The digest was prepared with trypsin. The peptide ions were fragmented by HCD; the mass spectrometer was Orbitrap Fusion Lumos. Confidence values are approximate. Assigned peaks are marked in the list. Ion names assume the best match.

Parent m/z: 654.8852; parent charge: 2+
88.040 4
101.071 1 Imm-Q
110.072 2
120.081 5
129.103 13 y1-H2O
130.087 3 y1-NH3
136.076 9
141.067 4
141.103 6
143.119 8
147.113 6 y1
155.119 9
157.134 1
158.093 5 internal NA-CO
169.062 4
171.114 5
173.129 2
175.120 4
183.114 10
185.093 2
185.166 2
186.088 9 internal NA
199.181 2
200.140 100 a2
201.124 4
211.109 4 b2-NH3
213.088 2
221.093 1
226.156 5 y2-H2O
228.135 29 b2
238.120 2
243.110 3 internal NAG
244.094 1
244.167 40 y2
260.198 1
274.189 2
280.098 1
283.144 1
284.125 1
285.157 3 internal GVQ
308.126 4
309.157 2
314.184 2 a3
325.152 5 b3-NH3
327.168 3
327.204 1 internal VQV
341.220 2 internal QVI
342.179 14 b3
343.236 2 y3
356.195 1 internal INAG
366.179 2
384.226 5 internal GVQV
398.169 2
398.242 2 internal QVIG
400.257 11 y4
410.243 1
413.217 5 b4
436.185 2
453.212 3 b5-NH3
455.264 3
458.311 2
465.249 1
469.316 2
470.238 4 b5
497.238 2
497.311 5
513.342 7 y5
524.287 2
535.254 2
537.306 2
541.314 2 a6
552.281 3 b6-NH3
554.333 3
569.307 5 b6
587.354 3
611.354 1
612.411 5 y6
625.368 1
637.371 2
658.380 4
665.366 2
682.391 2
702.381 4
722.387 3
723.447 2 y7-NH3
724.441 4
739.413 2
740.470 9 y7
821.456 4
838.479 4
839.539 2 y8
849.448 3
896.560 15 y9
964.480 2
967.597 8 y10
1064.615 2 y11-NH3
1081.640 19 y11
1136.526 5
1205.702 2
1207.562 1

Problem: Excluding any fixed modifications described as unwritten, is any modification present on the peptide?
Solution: The answer is no.

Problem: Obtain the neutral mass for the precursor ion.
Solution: That works out to 1307.756 Da: (m/z − 1.00728) × 2.

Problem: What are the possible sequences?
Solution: NINAGVQVIGVPK (very high, 99%)
Looks chimeric with: VAGDDFDEALVR/2 at m/z 653.82, with 171.114 b2, 175.120 y1, 274.189 y2, 458.311 y4, 587.354 y5, 702.381 y6, 849.448 y7, 964.480 y8, 1136.526 y10, 1207.562 y11